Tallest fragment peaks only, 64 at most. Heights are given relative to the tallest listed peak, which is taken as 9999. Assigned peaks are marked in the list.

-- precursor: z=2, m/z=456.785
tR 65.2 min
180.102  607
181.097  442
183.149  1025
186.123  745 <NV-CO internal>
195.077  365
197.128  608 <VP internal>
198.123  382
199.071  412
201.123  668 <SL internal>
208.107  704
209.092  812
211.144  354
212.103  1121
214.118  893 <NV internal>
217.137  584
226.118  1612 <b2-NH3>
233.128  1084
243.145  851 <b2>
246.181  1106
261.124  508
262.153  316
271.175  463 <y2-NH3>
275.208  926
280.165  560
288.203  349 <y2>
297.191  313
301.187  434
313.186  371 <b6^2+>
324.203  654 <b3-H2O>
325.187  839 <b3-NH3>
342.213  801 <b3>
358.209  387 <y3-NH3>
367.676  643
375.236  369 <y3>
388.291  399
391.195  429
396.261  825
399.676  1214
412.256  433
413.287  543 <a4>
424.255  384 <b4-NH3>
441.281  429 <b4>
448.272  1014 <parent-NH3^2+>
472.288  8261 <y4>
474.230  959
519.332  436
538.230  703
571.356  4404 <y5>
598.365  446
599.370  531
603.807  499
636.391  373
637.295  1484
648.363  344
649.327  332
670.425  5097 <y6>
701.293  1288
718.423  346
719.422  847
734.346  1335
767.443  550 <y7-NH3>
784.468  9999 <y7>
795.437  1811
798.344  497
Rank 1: KNVVPSLR
How sure: 0.99
Alternatives: none
Formula: C40H73N13O11
Monoisotopic mass: 911.5553 Da
Backbone bonds with an ion: 6 of 7
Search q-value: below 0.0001
From protein: Protoporphyrinogen oxidase, putative (CT1898, Q8KB91)

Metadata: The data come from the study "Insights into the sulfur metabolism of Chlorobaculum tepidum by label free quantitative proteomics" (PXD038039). Origin (species): Chlorobaculum tepidum TLS. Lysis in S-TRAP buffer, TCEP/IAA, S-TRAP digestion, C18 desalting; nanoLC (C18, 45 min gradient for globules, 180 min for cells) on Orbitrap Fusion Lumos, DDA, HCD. Sample details: material: whole cell lysate; time: 20 hours post incubation. Digestion was done with trypsin. The spectra were recorded with HCD fragmentation.